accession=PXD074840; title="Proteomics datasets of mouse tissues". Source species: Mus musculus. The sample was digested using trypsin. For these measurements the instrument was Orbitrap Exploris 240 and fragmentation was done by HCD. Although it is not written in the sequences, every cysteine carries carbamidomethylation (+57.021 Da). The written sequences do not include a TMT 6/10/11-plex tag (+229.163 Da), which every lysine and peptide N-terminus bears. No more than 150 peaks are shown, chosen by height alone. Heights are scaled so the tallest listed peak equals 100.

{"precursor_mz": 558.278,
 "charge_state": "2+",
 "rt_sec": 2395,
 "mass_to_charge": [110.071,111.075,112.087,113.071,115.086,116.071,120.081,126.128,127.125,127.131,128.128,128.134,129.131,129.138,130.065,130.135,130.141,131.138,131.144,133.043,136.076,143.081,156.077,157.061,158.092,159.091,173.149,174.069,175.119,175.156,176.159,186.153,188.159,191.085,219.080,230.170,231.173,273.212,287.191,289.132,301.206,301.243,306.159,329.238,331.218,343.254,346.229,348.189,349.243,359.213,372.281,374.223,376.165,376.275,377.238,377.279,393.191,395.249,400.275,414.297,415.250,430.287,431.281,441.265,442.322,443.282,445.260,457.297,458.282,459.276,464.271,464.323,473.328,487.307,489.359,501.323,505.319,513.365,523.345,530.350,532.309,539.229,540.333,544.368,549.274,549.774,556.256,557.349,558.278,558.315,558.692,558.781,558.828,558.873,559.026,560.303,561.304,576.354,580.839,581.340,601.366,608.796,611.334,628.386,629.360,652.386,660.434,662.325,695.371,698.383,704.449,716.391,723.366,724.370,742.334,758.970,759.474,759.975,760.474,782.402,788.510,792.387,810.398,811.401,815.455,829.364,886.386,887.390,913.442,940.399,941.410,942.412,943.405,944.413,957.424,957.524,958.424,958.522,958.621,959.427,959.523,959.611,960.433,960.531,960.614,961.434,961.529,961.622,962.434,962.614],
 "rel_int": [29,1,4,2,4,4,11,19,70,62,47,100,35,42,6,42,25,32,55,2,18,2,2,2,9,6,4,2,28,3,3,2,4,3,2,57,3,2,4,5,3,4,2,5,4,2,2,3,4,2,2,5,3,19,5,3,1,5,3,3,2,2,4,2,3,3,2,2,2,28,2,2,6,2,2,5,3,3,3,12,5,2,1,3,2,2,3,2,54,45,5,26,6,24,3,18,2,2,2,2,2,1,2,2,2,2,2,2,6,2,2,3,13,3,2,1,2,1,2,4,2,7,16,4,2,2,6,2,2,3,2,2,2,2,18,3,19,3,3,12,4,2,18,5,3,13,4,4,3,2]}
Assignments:
ion	m/z
imm(R-17)	112.087
tag reporter	126.128
tag reporter	127.125
tag reporter	127.131
tag reporter	128.128
tag reporter	128.134
tag reporter	129.131
tag reporter	129.138
tag reporter	130.135
tag reporter	130.141
tag reporter	131.138
tag reporter	131.144
imm(Y)	136.076
y1-17	158.092
imm(W)	159.091
y1	175.119
tag ion	230.170
tag ion isotope	231.173
b1	287.191
y2-17	289.132
y2	306.159
a2	346.229
b2	374.223
y3-17	376.165
y3	393.191
a3	532.309
y4-17	539.229
p-18^2	549.274
p-18^2 isotope	549.774
y4	556.256
p^2	558.278
p^2 isotope	558.781
b3	560.303
b3 isotope	561.304
a4	695.371
b4	723.366
b4 isotope	724.370
y5	742.334
a5	782.402
b5-18	792.387
b5	810.398
b5 isotope	811.401
y6	829.364
Possible sequences:
1) GSWYSMR | 0.99
Modifications: only the fixed ones; Formula: C47[13C]4H75N12[15N]O13S; Theoretical neutral mass: 1114.5433 Da; Intensity explained: 62%; Protein match: Fibrinogen beta chain (Fgb, Q8K0E8)